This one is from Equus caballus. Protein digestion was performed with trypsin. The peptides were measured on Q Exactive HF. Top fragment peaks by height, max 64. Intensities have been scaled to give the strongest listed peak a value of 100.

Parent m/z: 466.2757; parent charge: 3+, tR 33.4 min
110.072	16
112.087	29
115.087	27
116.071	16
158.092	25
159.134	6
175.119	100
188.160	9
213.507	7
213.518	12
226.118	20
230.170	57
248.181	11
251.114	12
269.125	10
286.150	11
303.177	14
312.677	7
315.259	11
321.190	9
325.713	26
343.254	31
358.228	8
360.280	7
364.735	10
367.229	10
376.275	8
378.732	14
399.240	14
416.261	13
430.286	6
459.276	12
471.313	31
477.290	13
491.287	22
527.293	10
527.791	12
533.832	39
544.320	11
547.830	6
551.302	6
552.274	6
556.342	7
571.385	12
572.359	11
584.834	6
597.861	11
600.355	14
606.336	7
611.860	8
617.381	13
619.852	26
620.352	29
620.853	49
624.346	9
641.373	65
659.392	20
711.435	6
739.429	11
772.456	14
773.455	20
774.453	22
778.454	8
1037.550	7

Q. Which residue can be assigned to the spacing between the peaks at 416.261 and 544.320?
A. A difference of 128.059 is observed; it matches glutamine (Q), residue mass 128.059.

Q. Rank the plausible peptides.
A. {"[TMT6plex]-LQERPQIQR": "99%"}

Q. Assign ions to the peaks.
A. {"112.087": "imm. R-NH3", "158.092": "y1-NH3", "175.119": "y1", "226.118": "int. PQ", "230.170": "cleaved tag", "286.150": "y2-NH3", "303.177": "y2", "312.677": "y5-NH3++", "315.259": "a1", "321.190": "y5++", "343.254": "b1", "378.732": "b4++", "399.240": "y6++", "416.261": "y3", "471.313": "b2", "491.287": "b6++", "527.293": "y4-NH3", "527.791": "y8++", "544.320": "y4", "547.830": "b7++", "572.359": "a3", "600.355": "b3", "611.860": "b8++", "624.346": "y5-NH3", "641.373": "y5", "739.429": "b4-NH3", "1037.550": "y8-NH3"}

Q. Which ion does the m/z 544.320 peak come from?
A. The m/z 544.320 peak is y4, meaning the last 4 residues (QIQR), charge 1+.

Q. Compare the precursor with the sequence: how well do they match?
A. The calculated m/z equals 466.2789; accordingly, the error equals -6.9 ppm.

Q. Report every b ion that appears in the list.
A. b1, b2, b3, b4, b6, b7 and b8.